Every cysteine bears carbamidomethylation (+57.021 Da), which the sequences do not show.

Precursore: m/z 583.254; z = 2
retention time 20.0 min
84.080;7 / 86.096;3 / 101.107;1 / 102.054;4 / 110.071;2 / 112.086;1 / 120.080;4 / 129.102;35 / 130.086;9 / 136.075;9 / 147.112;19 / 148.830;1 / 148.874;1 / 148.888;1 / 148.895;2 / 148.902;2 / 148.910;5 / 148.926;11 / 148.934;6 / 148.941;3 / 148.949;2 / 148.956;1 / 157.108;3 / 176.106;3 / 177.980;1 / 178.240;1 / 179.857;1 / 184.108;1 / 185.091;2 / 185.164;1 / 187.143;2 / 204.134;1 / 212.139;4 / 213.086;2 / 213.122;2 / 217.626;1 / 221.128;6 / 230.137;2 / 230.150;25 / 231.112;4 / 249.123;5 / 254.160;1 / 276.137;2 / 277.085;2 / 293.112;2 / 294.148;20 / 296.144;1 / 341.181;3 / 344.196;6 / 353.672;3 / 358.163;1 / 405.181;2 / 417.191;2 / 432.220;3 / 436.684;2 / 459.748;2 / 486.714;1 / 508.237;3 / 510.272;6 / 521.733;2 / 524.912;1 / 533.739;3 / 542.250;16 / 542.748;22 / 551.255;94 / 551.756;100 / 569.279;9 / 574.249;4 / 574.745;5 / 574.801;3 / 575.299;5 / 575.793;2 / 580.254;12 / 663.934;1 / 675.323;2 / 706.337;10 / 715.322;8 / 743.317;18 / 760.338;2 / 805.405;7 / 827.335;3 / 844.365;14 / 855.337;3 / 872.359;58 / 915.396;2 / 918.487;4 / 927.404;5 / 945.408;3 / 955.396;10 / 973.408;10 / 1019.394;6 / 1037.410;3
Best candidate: RPM(diox)YYEM(ox)K
Assignment confidence: strong
Modifications: dioxidation on M3 and oxidation on M7
Theoretical neutral mass: 1164.4944 Da
Bonds covered: 6 of 7
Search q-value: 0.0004
Peak identities:
  84.080 imm(K-NH3)
  101.107 imm(K)
  102.054 imm(E)
  112.086 imm(R-NH3)
  129.102 y1-H2O
  130.086 y1-NH3
  136.075 imm(Y)
  147.112 y1
  230.150 y2-CH4SO
  254.160 b2
  276.137 y2-H2O
  294.148 y2
  405.181 y3-H2O
  417.191 b3
  436.684 b6^2+
  551.255 parent-CH4SO^2+
  551.756 parent-CH4SO^2+ iso1
  574.249 parent-H2O^2+
  574.745 parent-NH3^2+
  580.254 b4
  715.322 a5
  743.317 b5
  844.365 a6
  855.337 b6-NH3
  872.359 b6
  955.396 b7-CH4SO
  1019.394 b7

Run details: The sample under study is from Prevotella intermedia ATCC 25611 = DSM 20706. Recorded for this sample: strain: ATCC 25611. Cleaved with trypsin. The peptides were measured on Orbitrap Fusion Lumos.